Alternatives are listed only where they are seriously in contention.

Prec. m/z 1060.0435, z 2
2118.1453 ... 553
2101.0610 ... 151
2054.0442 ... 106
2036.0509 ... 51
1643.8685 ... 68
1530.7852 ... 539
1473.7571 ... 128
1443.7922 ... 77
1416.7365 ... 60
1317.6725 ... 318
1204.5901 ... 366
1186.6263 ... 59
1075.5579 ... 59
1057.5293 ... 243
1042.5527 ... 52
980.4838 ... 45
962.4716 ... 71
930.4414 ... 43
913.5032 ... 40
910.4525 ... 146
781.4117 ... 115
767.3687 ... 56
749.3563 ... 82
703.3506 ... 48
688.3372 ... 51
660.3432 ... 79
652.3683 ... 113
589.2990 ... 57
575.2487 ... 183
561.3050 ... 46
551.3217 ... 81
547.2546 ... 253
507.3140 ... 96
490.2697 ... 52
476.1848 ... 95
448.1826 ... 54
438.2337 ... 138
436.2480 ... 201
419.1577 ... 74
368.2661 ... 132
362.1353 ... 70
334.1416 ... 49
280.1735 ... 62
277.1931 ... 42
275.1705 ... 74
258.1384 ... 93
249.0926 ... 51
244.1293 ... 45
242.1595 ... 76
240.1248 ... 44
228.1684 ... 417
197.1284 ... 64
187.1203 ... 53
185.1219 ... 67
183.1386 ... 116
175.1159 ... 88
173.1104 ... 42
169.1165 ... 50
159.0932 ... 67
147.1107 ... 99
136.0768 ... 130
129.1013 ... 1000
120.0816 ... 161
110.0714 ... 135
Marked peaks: [(147.11, "y1"), (275.17, "y2"), (438.23, "y3"), (551.32, "y4"), (652.37, "y5"), (781.41, "y6"), (910.45, "y7"), (1057.53, "y8"), (1204.59, "y9"), (1317.67, "y10"), (1416.74, "y11"), (1473.76, "y12"), (1530.79, "y13"), (1643.87, "y14"), (228.17, "b2"), (589.30, "b5"), (703.35, "b7"), (129.10, "y1-H2O"), (561.31, "a5"), (362.14, "int PC[+47.9847]I"), (419.16, "int PC[+47.9847]IG"), (476.18, "int PC[+47.9847]IGG"), (575.25, "int PC[+47.9847]IGGV"), (120.08, "immonium F"), (136.08, "immonium Y")]
Matches:
  VKPC[+47.9847]IGGVIFFEETLYQK	80%
  anything else	20%

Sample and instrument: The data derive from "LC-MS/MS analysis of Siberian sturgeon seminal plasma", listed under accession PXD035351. The biological material was derived from Acipenser baerii. Recorded for this sample: material: seminal plasma; treatment: LH-RH injection. Proteins were cut into peptides with trypsin. What were the spectra measured on? Orbitrap Exploris 480.